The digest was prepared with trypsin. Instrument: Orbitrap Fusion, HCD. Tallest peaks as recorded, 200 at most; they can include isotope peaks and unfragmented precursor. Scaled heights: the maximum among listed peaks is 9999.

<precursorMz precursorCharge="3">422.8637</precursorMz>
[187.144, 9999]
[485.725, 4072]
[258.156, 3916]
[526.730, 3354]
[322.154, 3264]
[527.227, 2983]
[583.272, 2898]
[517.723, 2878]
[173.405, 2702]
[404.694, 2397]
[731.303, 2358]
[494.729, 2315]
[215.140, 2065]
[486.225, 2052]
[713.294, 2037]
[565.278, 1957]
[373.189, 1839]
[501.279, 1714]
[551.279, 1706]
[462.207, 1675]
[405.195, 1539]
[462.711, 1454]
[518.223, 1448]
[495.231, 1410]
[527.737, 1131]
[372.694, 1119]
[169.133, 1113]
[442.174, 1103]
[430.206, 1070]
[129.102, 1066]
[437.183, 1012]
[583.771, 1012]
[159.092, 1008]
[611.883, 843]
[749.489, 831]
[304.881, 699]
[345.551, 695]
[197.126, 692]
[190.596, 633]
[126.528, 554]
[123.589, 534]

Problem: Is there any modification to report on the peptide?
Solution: Yes. Modification entry: oxidation on M9.

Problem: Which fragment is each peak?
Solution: 322.154 is y2 +M[Oxidation]R; 437.183 is y3 +D; 565.278 is y4 +K; 404.694 is y6++ +GW; 462.207 is y7++ +D; 526.730 is y8++ +E; 583.272 is y9++ +L; 215.140 is b2 +TL; 258.156 is y2-CH4SO; 501.279 is y4-CH4SO; 372.694 is y6-CH4SO++; 430.206 is y7-CH4SO++; 494.729 is y8-CH4SO++; 517.723 is y8-H2O++; 187.144 is a2; 159.092 is immonium W; 405.195 is y6++ iso1; 462.711 is y7++ iso1; 495.231 is y8-CH4SO++ iso1; 518.223 is y8-H2O++ iso1; 527.227 is y8++ iso1; 583.771 is y9++ iso1

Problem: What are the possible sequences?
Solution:
#1 TLEDGWKDM[Oxidation]R (confident, 99%)

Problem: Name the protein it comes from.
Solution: Aspartyl/asparaginyl beta-hydroxylase (FEAC_21390, A0A0D8FS92), residues 71 to 80.

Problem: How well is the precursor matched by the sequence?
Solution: The m/z calculates to 422.8643, so the error is -1.4 ppm.

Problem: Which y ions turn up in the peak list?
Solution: y2, y3, y4, y6, y7, y8 and y9.

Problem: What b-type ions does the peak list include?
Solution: b2.